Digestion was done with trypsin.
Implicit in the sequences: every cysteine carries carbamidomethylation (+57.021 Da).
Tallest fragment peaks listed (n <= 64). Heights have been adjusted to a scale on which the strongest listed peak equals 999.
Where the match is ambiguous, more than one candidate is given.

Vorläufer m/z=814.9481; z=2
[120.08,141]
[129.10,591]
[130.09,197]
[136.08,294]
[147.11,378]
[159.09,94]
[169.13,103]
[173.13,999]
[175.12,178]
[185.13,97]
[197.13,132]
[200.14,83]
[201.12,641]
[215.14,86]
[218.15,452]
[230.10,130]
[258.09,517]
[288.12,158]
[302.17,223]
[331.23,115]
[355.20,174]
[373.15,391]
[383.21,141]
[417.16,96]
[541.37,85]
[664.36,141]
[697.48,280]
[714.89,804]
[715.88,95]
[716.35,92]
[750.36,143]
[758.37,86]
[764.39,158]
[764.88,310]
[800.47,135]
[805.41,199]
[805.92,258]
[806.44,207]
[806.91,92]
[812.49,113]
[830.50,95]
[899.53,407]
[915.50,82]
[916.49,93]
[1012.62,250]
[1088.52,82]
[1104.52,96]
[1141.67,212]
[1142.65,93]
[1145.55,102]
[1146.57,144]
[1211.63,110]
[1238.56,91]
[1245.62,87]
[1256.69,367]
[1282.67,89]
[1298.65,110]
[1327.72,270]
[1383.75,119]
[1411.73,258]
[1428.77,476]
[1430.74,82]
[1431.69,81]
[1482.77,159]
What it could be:
1. TVTADELSDRPLIAK (confidence 0.99)
Calculated monoisotopic mass: 1627.8781 Da | Intensity explained: 63% | Bonds covered: 12 of 14 | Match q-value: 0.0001 | Residues whose order the peaks leave open: T1-V2, P11-L12
Ions assigned:
m/z 173.13: a2
m/z 714.89: y13^2+
m/z 201.12: b2
m/z 129.10: y1-H2O
m/z 1428.77: y13
m/z 218.15: y2
m/z 899.53: y8
m/z 147.11: y1
m/z 1256.69: y11
m/z 697.48: y6
m/z 1327.72: y12
m/z 1411.73: b13
m/z 1012.62: y9
m/z 302.17: b3
m/z 1141.67: y10
m/z 806.44: p-NH3^2+
m/z 130.09: y1-NH3
m/z 355.20: b4-H2O
m/z 1482.77: b14
m/z 288.12: int. TAD
m/z 664.36: y12^2+
m/z 1383.75: a13
m/z 331.23: y3
m/z 812.49: y7
m/z 1298.65: b12
m/z 185.13: int. IA
m/z 417.16: int. TADE
m/z 541.37: y5
m/z 200.14: y2-H2O
m/z 1088.52: b10